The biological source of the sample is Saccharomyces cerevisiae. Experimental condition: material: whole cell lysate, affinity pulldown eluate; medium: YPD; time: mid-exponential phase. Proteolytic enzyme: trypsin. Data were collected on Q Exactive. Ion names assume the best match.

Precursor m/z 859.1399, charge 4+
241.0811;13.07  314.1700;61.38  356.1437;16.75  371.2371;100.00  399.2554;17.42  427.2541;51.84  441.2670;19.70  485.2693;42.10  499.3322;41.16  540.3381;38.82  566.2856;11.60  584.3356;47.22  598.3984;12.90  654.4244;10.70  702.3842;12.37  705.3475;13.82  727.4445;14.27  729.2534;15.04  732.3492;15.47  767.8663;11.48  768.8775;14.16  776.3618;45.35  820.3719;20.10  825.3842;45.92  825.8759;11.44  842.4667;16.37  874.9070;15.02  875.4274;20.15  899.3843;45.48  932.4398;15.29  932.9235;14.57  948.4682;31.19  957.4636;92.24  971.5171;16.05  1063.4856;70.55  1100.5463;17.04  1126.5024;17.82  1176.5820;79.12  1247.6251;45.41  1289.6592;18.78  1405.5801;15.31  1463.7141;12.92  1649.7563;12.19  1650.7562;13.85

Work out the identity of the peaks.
[(371.2371, "y3"), (499.3322, "y4"), (598.3984, "y5"), (727.4445, "y6"), (842.4667, "y7"), (971.5171, "y8"), (1100.5463, "y9"), (1247.6251, "y10"), (1463.7141, "y12"), (732.3492, "y12²⁺"), (767.8663, "y13²⁺"), (1649.7563, "y14"), (825.3842, "y14²⁺"), (874.9070, "y15²⁺"), (932.4398, "y16²⁺"), (485.2693, "b5"), (584.3356, "b6"), (957.4636, "b10"), (1650.7562, "y30-H2O²⁺"), (356.1437, "PEE internal"), (729.2534, "PEEEED internal")]

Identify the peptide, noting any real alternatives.
DKGAIVSGDNPEEEEDVDASEFEEDEVKPVR [99%]

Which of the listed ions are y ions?
y3, y4, y5, y6, y7, y8, y9, y10, y12, y13, y14, y15 and y16.

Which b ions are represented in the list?
b5, b6 and b10.